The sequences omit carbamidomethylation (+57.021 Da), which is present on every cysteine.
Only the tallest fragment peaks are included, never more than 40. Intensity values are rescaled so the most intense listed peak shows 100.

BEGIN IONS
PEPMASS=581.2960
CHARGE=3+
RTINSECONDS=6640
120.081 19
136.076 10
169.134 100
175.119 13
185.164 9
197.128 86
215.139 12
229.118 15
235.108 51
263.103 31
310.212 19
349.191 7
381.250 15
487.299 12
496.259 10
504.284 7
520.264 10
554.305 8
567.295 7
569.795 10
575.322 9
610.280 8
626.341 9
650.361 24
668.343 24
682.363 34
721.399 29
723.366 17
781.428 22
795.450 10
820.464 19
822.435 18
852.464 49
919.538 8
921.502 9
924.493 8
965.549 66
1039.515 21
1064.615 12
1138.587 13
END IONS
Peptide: DFVEIVDELGAHIER, secure, 99%
Modified residues: none
Elemental formula: C77H120N20O26
Mass error: -1.2 ppm
Cleavages seen: 9 of 14
Measured neutral mass: 1740.866 Da
Assigned peaks: 120.081 immonium F; 175.119 y1; 235.108 a2; 263.103 b2; 520.264 y9++; 554.305 y4; 569.795 y10++; 626.341 y11++; 682.363 y6; 795.450 y7; 924.493 y8; 1039.515 y9; 1138.587 y10

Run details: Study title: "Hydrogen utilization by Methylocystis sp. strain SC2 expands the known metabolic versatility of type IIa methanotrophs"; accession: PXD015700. Species of origin: Methylocystis hydrogenophila. Sample details: strain: SC2; material: cells. Protease for the digest: trypsin. Recorded on Q Exactive.